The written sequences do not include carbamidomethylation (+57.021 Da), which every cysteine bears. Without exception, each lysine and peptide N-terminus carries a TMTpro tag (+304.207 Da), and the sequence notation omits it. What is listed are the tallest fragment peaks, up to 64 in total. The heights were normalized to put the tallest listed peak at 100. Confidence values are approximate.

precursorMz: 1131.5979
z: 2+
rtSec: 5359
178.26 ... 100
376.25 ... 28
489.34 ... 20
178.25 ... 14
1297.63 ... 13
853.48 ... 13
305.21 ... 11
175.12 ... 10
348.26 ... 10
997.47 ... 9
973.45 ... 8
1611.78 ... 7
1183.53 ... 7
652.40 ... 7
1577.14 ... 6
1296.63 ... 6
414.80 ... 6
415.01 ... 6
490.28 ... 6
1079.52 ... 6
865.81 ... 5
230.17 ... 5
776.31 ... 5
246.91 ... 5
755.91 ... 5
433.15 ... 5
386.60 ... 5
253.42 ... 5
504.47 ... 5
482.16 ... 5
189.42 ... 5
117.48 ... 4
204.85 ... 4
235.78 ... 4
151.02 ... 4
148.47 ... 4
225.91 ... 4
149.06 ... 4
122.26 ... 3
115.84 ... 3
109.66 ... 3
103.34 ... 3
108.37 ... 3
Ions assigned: 175.12 = y1, 490.28 = y3, 997.47 = y7, 1183.53 = y9, 1296.63 = y10, 376.25 = b1, 489.34 = b2, 652.40 = b3, 853.48 = b5, 348.26 = a1, 305.21 = cleaved tag
Leading candidate: ALYSNILGEENTYLW(+15.99)R
Assignment confidence: likely

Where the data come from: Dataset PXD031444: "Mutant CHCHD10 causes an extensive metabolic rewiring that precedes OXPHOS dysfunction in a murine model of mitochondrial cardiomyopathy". The sample is from Mus musculus. The sample: material: heart. Digested with trypsin. Acquisition details: instrument Orbitrap Fusion Lumos, fragmentation HCD.